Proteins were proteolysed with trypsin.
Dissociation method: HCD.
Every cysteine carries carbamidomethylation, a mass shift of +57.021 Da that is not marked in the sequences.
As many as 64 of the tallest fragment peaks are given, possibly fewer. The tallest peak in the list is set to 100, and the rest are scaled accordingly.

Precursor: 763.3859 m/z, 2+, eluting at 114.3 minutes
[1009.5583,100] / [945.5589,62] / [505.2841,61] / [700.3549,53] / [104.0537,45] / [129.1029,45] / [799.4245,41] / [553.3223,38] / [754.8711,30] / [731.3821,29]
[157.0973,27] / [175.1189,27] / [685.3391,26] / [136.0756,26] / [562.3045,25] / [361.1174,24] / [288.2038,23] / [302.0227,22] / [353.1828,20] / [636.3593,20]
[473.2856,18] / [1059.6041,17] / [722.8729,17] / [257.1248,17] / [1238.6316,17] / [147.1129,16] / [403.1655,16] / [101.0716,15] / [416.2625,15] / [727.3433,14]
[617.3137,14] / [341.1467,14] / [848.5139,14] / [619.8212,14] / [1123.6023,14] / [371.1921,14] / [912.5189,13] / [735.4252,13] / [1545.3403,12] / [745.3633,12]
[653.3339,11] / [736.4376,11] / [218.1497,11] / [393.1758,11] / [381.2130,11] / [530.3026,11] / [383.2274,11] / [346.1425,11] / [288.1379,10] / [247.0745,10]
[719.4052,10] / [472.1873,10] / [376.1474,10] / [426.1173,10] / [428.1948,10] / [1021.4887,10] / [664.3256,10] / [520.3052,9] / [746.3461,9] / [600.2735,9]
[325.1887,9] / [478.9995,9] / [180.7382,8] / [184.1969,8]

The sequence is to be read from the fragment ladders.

Precursor m/z 763.3859 at 2+ works out to 1524.757 Da neutral mass.

y-ion ladder, read starting at the C-terminus, from H2O plus a proton (19.018):
y1 175.1189: +156.1011 = R
y2 288.2038: +113.0849 = L/I
y3 416.2625: +128.0587 = Q
y4 553.3223: +137.0598 = H
y5 700.3549: +147.0326 = M(+15.99)
y6 799.4245: +99.0696 = V
y7 912.5189: +113.0944 = L/I
y8 1009.5583: +97.0394 = P
y9 1123.6023: +114.0440 = N
y10 1238.6316: +115.0293 = D
What remains between the final y ion and the whole peptide (MH+)? 287.13 = a gap that could be M + R, or T + W

b series from the N-terminal end, starting value H+ (1.007):
b ion 157.0973: +156.0900 = a gap that could be R, or G + V
b ion 288.1379: +131.0406 = M
b ion 403.1655: +115.0276 = D
b ion 727.3433: +324.1778 = a gap, left open

Combined: (156.0900 Da)MDNPLVM[+15.9949]HQLR. These steps give only the mass of each gap. Each L may be isoleucine.

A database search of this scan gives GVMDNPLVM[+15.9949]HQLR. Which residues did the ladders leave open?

156.0900 Da is GV, whose residues add up to 156.090.
The peptide's calculated mass is 1524.754 Da.

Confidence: very strong
Peak annotations:
* 101.0716 = immonium Q
* 104.0537 = immonium M
* 129.1029 = a2+
* 157.0973 = b2+
* 175.1189 = y1+
* 247.0745 = int. MD
* 288.1379 = b3+
* 288.2038 = y2+
* 325.1887 = int. NPL
* 346.1425 = int. VMD
* 361.1174 = int. MDN
* 403.1655 = b4+
* 416.2625 = y3+
* 473.2856 = y8-CH4SO++
* 505.2841 = y8++
* 530.3026 = y9-CH4SO++
* 553.3223 = y4+
* 562.3045 = y9++
* 619.8212 = y10++
* 636.3593 = y5-CH4SO+
* 685.3391 = y11++
* 700.3549 = y5+
* 727.3433 = b7+
* 731.3821 = prec-CH4SO++
* 735.4252 = y6-CH4SO+
* 754.8711 = prec-NH3++
* 799.4245 = y6+
* 848.5139 = y7-CH4SO+
* 912.5189 = y7+
* 945.5589 = y8-CH4SO+
* 1009.5583 = y8+
* 1059.6041 = y9-CH4SO+
* 1123.6023 = y9+
* 1238.6316 = y10+